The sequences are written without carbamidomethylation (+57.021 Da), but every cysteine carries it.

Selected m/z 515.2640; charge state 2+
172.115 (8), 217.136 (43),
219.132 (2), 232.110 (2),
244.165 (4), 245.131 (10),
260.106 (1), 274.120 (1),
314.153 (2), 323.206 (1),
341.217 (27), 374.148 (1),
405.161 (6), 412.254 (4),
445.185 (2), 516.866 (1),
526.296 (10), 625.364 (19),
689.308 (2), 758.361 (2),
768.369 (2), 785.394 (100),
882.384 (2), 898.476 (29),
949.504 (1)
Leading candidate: MLCVNAPPK, probability 99%
Mods: only the fixed ones | Formula: C44H76N12O12S2 | Theoretical neutral mass: 1028.5147 Da | Matched intensity: 94% | Backbone bonds with an ion: 7 of 8 | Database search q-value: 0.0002 | Protein match: Protein FAM98A (FAM98A, Q8NCA5) | Position in protein: 124-132 | Order taken from the database: P8-K9
Interpreted peaks:
mz,ion
217.14,a2
232.11,int CV-CO
244.17,y2
245.13,b2
260.11,int CV
274.12,int LC
323.21,y3-H2O
341.22,y3
374.15,int CVN
405.16,b3
412.25,y4
445.19,int CVNA
526.30,y5
625.36,y6
689.31,b6
768.37,y7-NH3
785.39,y7
898.48,y8

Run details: Organism(s): Homo sapiens. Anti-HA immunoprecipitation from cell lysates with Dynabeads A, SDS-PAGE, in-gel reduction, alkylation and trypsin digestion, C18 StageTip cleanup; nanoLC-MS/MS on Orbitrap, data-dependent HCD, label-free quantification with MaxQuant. Sample conditions: strain: HTR-8/SVneo; material: cell lysate; treatment: anti-HA immunoprecipitation; extract: anti-HA immunoprecipitate, in-gel tryptic digest. Enzymatic digestion was performed using trypsin. Instrument = Orbitrap Eclipse. Fragments with a clear isotope pattern were recalculated as singly charged ions.